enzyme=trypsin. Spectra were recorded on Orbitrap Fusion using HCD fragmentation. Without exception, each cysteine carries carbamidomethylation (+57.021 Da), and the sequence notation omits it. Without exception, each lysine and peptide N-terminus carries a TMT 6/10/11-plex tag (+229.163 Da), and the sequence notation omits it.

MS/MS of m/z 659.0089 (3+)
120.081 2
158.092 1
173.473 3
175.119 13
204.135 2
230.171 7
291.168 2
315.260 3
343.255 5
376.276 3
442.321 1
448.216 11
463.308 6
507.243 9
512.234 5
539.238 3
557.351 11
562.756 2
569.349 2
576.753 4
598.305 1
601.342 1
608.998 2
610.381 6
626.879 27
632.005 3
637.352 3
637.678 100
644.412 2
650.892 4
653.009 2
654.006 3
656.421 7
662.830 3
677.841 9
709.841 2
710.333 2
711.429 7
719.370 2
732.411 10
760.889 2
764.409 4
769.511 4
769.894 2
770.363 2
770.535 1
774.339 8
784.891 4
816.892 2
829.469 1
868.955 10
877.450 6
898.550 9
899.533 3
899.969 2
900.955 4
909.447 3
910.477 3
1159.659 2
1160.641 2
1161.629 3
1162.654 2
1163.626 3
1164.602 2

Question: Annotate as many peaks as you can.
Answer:
- y1, 175.119
- y4, 448.216
- y7, 774.339
- y9 2+, 539.238
- y12 2+, 709.841
- y14 2+, 816.892
- b1, 343.255
- b2, 442.321
- b3, 557.351
- b4, 656.421
- b5, 769.511
- b6, 898.550
- b8 2+, 601.342
- b11 2+, 764.409
- b14 2+, 900.955
- y1-NH3, 158.092
- y9-CH4SO 2+, 507.243
- y12-CH4SO 2+, 677.841
- y14-CH4SO 2+, 784.891
- a1, 315.260
- p-CH4SO 3+, 637.678
- p-H2O 3+, 653.009
- intact tag, 230.171

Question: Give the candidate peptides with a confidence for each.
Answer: IVDVLEM(ox)RPNDASDR
P(correct): 0.99

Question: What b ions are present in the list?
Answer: b1, b2, b3, b4, b5, b6, b8, b11 and b14.

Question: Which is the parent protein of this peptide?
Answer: Carbonic anhydrase 2 (CAH2, P24258), residues 140 to 154.

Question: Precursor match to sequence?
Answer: The deviation from the calculated m/z of 659.0087 is +0.3 ppm.